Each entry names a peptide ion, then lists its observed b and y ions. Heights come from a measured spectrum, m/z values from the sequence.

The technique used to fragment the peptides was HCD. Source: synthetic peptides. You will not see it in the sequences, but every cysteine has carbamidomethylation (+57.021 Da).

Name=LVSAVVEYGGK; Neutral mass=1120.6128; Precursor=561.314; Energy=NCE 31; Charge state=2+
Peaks
147.113; 1 y1 / 204.134; 2 y2 / 213.160; 31 b2 /
261.156; 8 y3 / 300.192; 5 b3 / 371.229; 4 b4 /
376.203; 1 y7++ / 424.219; 20 y4 / 470.297; 1 b5 /
553.262; 14 y5 / 652.330; 27 y6 / 751.398; 20 y7 /
822.436; 12 y8 / 909.468; 100 y9 / 1008.536; 7 y10

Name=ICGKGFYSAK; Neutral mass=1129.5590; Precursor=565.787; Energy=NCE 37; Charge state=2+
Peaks
147.113; 62 y1 / 218.150; 33 y2 / 274.122; 23 b2 /
305.182; 37 y3 / 331.143; 5 b3 / 400.719; 6 y7++ /
429.229; 8 y8++ / 459.238; 3 b4 / 468.245; 33 y4 /
509.245; 100 y9++ / 516.260; 3 b5 / 615.314; 13 y5 /
663.328; 4 b6 / 672.335; 75 y6 / 800.430; 14 y7 /
826.392; 7 b7 / 857.452; 84 y8 / 913.424; 2 b8 /
984.461; 2 b9 / 1017.482; 39 y9

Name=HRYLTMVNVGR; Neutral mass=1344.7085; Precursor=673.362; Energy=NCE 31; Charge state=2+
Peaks
175.119; 69 y1 / 294.167; 34 b2 / 331.209; 23 y3 /
508.261; 50 b8++ / 544.320; 20 y5 / 557.795; 22 b9++ /
604.832; 20 y10++ / 675.361; 27 y6 / 776.408; 22 y7 /
889.492; 23 y8 / 1052.556; 100 y9 / 1171.604; 21 b10

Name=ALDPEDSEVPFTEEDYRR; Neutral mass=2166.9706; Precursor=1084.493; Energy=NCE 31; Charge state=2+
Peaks
175.119; 8 y1 / 185.128; 1 b2 / 300.155; 1 b3 /
494.283; 10 y3 / 526.251; 1 b5 / 606.786; 7 y9++ /
609.310; 2 y4 / 641.278; 1 b6 / 656.320; 5 y10++ /
738.353; 1 y5 / 764.357; 36 y12++ / 821.871; 6 y13++ /
857.352; 3 b8 / 886.392; 1 y14++ / 934.919; 100 y15++ /
956.421; 3 b9 / 968.443; 1 y7 / 992.432; 2 y16++ /
1053.474; 1 b10 / 1115.512; 1 y8 / 1212.564; 5 y9 /
1311.633; 1 y10 / 1527.707; 1 y12

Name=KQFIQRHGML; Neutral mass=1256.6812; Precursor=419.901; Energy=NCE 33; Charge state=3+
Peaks
132.102; 95 y1 / 257.161; 9 b2 / 263.142; 18 y2 /
307.166; 2 y5++ / 320.164; 1 y3 / 323.190; 12 b5++ /
371.195; 10 y6++ / 401.240; 8 b6++ / 404.229; 12 b3 /
427.737; 12 y7++ / 457.223; 11 y4 / 469.770; 17 b7++ /
498.280; 100 b8++ / 501.271; 22 y8++ / 563.801; 14 b9++ /
565.300; 10 y9++ / 613.324; 17 y5 / 645.372; 2 b5 /
741.382; 30 y6 / 801.473; 2 b6 / 854.466; 17 y7 /
1001.535; 3 y8

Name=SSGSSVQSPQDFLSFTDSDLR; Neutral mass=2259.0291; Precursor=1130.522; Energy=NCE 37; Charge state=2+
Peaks
175.071; 6 b2 / 175.119; 18 y1 / 232.093; 4 b3 /
288.203; 100 y2 / 319.125; 7 b4 / 403.230; 3 y3 /
406.157; 8 b5 / 490.262; 34 y4 / 605.289; 9 y5 /
706.337; 8 y6 / 853.405; 10 y7 / 940.437; 24 y8 /
1053.521; 11 y9 / 1200.589; 20 y10 / 1315.616; 7 y11 /
1540.728; 47 y13

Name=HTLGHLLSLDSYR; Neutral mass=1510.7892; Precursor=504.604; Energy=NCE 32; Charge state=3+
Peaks
175.119; 37 y1 / 239.114; 10 b2 / 273.643; 68 b5++ /
330.185; 40 b6++ / 338.182; 3 y2 / 386.727; 7 b7++ /
409.219; 19 b4 / 425.214; 30 y3 / 430.243; 7 b8++ /
540.241; 24 y4 / 546.278; 71 b5 / 552.296; 4 y9++ /
580.807; 2 y10++ / 637.349; 5 y11++ / 653.325; 22 y5 /
659.362; 12 b6 / 687.872; 7 y12++ / 740.357; 100 y6 /
853.441; 57 y7 / 859.478; 2 b8 / 966.525; 14 y8

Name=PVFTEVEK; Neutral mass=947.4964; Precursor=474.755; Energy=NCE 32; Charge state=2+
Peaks
147.113; 31 y1 / 197.128; 64 b2 / 276.155; 15 y2 /
344.197; 4 b3 / 375.224; 17 y3 / 504.266; 7 y4 /
574.287; 6 b5 / 605.314; 21 y5 / 752.383; 100 y6 /
851.451; 38 y7